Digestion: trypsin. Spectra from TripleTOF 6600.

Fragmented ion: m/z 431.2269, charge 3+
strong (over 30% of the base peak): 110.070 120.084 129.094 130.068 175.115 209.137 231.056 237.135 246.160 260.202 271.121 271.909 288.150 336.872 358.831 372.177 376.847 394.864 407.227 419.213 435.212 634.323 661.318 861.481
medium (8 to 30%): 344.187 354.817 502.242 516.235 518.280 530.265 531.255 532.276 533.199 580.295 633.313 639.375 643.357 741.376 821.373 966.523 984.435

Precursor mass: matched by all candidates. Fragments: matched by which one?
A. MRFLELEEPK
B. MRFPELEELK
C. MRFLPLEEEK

Selected: B, MRFPELEELK. Matched b and y ions: 3 for A, 6 for B and 2 for C.

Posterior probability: 99%
Peak assignments:
m/z 120.084: Imm-F
m/z 260.202: y2
m/z 271.121: b2-NH3
m/z 288.150: b2
m/z 372.177: internal ELE
m/z 407.227: a3
m/z 435.212: b3
m/z 518.280: y4
m/z 532.276: b4
m/z 661.318: b5